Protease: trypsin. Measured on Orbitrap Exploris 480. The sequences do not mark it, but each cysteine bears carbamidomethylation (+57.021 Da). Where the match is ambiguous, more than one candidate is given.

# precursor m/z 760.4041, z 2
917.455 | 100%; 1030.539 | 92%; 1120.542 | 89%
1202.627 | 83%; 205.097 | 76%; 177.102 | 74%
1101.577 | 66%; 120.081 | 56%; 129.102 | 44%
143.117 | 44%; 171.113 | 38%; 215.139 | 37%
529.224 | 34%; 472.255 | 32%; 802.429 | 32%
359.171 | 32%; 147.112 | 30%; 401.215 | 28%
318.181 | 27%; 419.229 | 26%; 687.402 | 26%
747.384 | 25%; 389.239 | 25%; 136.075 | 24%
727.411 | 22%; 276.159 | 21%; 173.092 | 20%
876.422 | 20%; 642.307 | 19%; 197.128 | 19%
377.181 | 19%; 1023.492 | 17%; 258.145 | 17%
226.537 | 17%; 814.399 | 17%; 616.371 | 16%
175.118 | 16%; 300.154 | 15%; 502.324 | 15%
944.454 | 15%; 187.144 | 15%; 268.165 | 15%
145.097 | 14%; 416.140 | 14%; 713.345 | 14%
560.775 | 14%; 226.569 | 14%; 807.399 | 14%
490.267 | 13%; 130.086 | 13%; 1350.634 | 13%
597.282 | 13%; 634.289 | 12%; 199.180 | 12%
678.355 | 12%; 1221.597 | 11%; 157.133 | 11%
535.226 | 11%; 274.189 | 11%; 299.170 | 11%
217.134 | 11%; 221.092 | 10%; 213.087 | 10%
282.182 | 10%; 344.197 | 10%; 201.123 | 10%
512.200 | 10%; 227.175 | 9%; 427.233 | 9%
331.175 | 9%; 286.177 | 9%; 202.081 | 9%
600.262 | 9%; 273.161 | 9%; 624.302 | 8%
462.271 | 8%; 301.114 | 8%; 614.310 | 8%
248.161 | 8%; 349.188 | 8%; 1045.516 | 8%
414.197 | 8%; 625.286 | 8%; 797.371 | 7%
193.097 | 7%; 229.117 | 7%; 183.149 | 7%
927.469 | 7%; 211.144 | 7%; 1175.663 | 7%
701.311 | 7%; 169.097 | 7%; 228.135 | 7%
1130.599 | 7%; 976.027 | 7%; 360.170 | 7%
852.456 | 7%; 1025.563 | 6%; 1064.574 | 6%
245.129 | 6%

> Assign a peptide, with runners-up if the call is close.
GFITAIDDANLIEK, probability 99%

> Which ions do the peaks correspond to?
y(8) 917.46
y(9) 1030.54
y(11) 1202.63
b(2) 205.10
a(2) 177.10
y(10) 1101.58
Imm-F 120.08
y(1)-H2O 129.10
internal IT 215.14
b(5)-H2O 472.26
y(7) 802.43
y(1) 147.11
b(4)-H2O 401.22
b(3) 318.18
b(4) 419.23
y(6) 687.40
y(3) 389.24
y(2) 276.16
internal TA 173.09
internal IT-H2O 197.13
y(2)-H2O 258.15
y(5) 616.37
internal AID 300.15
y(4) 502.32
internal IT-CO 187.14
internal ITA-H2O 268.17
internal TA-CO 145.10
internal DDAN 416.14
b(5) 490.27
y(1)-NH3 130.09
internal LI-CO 199.18
internal ANL 299.17
internal ID-CO 201.12
internal LI 227.18
internal ITA 286.18
a(5) 462.27
internal DAN 301.11
internal DANL 414.20
internal ID 229.12
internal NL 228.14